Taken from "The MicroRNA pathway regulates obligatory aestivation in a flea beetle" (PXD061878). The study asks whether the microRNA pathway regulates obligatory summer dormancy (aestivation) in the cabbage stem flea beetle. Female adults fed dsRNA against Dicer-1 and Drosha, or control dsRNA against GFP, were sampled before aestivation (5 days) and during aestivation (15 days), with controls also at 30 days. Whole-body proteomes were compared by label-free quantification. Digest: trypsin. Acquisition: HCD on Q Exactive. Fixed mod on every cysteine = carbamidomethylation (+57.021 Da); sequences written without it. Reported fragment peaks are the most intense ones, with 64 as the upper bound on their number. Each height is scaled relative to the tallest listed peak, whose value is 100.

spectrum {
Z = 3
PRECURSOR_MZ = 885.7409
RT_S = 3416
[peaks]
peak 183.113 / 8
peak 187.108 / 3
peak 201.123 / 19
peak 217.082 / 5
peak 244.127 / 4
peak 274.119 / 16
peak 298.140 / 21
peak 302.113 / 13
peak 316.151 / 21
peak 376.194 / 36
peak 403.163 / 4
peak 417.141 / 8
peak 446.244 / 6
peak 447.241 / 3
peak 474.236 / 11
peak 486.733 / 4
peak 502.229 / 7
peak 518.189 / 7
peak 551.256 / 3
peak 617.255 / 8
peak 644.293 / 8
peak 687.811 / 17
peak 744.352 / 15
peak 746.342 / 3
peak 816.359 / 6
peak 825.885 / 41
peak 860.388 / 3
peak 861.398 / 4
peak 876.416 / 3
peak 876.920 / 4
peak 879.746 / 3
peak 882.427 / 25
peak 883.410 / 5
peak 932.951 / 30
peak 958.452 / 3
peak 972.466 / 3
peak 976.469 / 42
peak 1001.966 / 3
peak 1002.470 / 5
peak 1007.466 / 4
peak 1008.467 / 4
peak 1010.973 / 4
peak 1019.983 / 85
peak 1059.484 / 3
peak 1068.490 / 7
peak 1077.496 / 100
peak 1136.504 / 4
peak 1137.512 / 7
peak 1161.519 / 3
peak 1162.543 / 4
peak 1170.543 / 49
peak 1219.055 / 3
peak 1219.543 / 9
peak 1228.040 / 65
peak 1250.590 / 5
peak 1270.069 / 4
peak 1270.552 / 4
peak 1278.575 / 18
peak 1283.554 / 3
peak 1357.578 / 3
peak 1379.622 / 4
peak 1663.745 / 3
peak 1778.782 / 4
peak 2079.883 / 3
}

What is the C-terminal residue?
R = arginine.

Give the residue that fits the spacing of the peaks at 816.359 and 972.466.
Between the peaks lies a gap of 156.107, matching arginine (R), for which the residue mass is 156.101.

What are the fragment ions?
376.194 = y4, 816.359 = y8, 972.466 = y9 +R, 486.733 = y9^2, 551.256 = y10^2 +E, 644.293 = y11^2 +W, 687.811 = y12^2 +S, 744.352 = y13^2 +L, 825.885 = y14^2 +Y, 882.427 = y15^2 +I, 932.951 = y16^2 +T, 976.469 = y17^2 +S, 1019.983 = y18^2 +S, 1077.496 = y19^2 +D, 1170.543 = y20^2 +W, 1228.040 = y21^2 +D, 1278.575 = y22^2 +T, 201.123 = b2 +VT, 316.151 = b3 +D, 502.229 = b4 +W, 617.255 = b5 +D, 1270.552 = y11-NH3, 1357.578 = y12-NH3, 1010.973 = y18-H2O^2, 1068.490 = y19-H2O^2, 1219.055 = y21-H2O^2, 1219.543 = y21-NH3^2, 1270.069 = y22-NH3^2, 183.113 = b2-H2O, 298.140 = b3-H2O, 474.236 = a4, 217.082 = internal-TD, 274.119 = internal-SW, 302.113 = internal-DW, 403.163 = internal-TDW, 417.141 = internal-DWD, 518.189 = internal-TDWD

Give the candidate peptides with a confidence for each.
VTDWDSSTIYLSWERPNNDGGSR
Confidence: firm, 99%